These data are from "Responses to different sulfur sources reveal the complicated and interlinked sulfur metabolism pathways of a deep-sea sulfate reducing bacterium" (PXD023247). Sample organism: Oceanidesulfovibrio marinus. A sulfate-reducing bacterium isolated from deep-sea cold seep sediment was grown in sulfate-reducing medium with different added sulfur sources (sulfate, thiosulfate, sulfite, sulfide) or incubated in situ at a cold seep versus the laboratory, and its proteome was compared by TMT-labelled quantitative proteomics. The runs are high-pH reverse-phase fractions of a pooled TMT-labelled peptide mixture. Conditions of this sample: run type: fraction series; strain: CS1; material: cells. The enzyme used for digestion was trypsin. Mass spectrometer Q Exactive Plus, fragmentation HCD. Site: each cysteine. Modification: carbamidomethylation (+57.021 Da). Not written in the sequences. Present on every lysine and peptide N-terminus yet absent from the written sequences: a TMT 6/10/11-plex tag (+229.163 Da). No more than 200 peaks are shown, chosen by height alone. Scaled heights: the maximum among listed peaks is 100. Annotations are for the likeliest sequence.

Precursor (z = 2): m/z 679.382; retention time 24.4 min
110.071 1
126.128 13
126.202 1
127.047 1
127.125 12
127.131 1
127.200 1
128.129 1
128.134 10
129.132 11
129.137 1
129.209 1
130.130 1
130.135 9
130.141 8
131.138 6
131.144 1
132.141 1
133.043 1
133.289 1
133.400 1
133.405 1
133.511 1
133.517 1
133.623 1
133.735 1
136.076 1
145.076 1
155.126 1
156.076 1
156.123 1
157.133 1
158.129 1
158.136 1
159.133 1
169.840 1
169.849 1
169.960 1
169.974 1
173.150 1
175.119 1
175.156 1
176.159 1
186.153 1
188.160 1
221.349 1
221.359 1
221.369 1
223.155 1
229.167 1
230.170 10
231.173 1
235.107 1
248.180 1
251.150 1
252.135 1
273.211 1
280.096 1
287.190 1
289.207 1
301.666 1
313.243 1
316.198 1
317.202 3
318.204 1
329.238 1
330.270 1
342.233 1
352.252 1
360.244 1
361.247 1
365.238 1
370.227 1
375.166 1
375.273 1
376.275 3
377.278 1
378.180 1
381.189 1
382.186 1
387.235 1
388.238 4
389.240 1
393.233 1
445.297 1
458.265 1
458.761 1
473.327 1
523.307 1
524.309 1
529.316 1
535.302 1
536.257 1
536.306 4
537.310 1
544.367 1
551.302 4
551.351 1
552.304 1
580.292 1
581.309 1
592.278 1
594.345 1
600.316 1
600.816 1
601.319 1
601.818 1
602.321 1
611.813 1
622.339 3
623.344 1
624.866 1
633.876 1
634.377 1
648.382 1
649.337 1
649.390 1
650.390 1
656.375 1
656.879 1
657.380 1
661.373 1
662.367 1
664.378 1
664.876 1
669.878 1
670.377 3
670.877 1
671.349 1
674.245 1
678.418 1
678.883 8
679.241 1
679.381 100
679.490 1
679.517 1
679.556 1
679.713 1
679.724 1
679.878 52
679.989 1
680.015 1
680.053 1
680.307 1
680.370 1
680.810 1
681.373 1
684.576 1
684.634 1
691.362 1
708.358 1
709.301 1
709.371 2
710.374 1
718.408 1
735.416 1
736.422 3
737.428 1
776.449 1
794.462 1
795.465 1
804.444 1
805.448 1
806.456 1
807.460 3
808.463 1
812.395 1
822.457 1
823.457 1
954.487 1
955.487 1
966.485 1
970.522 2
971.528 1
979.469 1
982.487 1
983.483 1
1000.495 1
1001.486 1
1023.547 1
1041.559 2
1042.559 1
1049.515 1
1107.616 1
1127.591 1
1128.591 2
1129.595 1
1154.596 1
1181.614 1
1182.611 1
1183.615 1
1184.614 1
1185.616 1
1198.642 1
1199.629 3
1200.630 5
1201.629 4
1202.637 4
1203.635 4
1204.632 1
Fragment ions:
  376.28 y1 +K
  536.31 y2 +C
  649.39 y3 +I
  736.42 y4 +S
  807.46 y5 +A
  970.52 y6 +Y
  1041.56 y7 +A
  317.20 b1 +S
  388.24 b2 +A
  551.30 b3 +Y
  622.34 b4 +A
  709.37 b5 +S
  822.46 b6 +I
  982.49 b7 +C
  718.41 y4-18
  1023.55 y7-18
  370.23 b2-18
  691.36 b5-18
  804.44 b6-18
  289.21 a1
  360.24 a2
  523.31 a3
  594.35 a4
  681.37 a5
  794.46 a6
  954.49 a7
  670.38 parent-18^2
  679.38 parent^2
  235.11 int. AY
  133.04 imm C(cam)
  136.08 imm Y
  230.17 intact tag
  126.13 reporter
  127.13 reporter
  127.13 reporter
  128.13 reporter
  128.13 reporter
  129.13 reporter
  129.14 reporter
  130.13 reporter
  130.14 reporter
  130.14 reporter
  131.14 reporter
  131.14 reporter
  132.14 reporter 13C
  231.17 intact tag 13C
  318.20 b1 13C
  361.25 a2 13C
  377.28 y1 13C
  389.24 b2 13C
  524.31 a3 13C
  537.31 y2 13C
  552.30 b3 13C
  623.34 b4 13C
  650.39 y3 13C
  670.88 parent-18^2 13C
  710.37 b5 13C
  737.43 y4 13C
  795.47 a6 13C
  805.45 b6-18 13C
  808.46 y5 13C
  823.46 b6 13C
  955.49 a7 13C
  971.53 y6 13C
  983.48 b7 13C
  1042.56 y7 13C
What it could be:
  SAYASICK: very high, 99%
Modifications: only the fixed ones
Chemical formula: C54[13C]8H102N12[15N]2O17S
Calculated mass: 1356.7477 Da
Intensity explained: 69%
Backbone bonds with an ion: 7 of 7
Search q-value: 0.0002
Protein: Phosphoenolpyruvate synthase (DQK91_06945, A0A6P1ZK04)
Taxon: Oceanidesulfovibrio marinus
Observed mass: 1356.749 Da
Order not fixed by the main ion series: none